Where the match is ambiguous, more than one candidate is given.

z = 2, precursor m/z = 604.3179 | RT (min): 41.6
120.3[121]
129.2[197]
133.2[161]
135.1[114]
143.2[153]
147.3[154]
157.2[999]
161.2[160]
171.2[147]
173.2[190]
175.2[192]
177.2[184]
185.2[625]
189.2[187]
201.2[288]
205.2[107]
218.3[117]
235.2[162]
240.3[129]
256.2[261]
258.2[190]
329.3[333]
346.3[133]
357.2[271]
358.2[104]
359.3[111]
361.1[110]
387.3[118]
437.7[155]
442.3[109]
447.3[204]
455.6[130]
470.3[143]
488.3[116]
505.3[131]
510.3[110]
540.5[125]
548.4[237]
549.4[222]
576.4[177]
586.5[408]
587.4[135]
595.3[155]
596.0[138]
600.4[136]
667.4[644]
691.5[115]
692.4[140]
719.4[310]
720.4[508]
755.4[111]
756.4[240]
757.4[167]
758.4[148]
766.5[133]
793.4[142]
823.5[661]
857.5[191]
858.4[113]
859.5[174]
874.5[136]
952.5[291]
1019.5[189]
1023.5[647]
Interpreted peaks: 218.3 [y2], 346.3 [y3], 447.3 [y4], 667.4 [y6], 766.5 [y7], 823.5 [y8], 952.5 [y9], 1023.5 [y10], 185.2 [b2], 256.2 [b3], 442.3 [b5], 201.2 [y2-NH3], 157.2 [a2], 357.2 [a4], 595.3 [precursor-H2O^2+]
Interpretation: AIAEGVGYTQAK, 99%
Calculated mass: 1206.6245 Da; Precursor error: -2.7 ppm; Matched intensity: 40%; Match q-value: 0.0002; Protein: Uncharacterized protein (SPN3US_0077, G5DEH0); Neutral mass: 1206.621 Da; Stretches of unproven order: A1-I2, G7-Y8, A11-K12

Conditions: In terms of species, the sample is from Salmonella phage SPN3US. Sample conditions: material: cells; medium: M9CA medium with glucose. enzyme=trypsin. Mass spectrometer used: Orbitrap Fusion Lumos. Fragments were measured at unit resolution, so match them within 0.5 m/z.